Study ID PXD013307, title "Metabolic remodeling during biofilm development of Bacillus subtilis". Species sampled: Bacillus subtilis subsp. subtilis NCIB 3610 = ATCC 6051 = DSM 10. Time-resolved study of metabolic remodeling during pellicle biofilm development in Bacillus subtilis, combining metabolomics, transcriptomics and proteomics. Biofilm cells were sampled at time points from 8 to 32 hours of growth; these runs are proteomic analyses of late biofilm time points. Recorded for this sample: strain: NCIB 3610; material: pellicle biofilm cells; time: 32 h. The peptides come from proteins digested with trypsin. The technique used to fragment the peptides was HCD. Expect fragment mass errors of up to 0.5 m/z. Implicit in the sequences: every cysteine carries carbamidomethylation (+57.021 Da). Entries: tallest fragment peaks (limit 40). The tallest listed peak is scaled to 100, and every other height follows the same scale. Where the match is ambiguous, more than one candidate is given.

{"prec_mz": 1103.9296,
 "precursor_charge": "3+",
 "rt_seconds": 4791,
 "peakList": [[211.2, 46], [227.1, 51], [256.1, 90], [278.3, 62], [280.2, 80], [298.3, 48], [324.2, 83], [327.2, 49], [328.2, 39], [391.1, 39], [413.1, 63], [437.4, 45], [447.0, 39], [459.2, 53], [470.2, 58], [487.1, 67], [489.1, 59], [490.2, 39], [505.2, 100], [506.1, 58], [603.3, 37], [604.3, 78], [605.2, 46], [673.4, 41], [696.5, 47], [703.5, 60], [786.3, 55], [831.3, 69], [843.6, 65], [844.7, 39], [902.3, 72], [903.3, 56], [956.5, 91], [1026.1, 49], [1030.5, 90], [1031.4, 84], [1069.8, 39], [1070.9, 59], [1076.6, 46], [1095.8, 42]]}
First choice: ALAVDPEFIIADEPISALDVSIQAQVVNLMK, high
PTMs: none | Monoisotopic mass: 3308.7578 Da | Intensity explained: 37% | Cleavages seen: 12 of 30 | Protein: Oligopeptide transport ATP-binding protein OppF (oppF, P24137) | Location: 164-194 | Organism: Bacillus subtilis | Observed mass: 3308.767 Da | Order not shown by the fragments: A1-A3, V4-D5, P6-E7, F8-I9, I10-I22, M30-K31
Peak labels: b3 = 256.1, y2 = 278.3, y3 = 391.1, b5 = 470.2, y4 = 505.2, y5 = 604.3, b7 = 696.5, y6 = 703.5, y7 = 831.3, y8 = 902.3, b9 = 956.5, y9 = 1030.5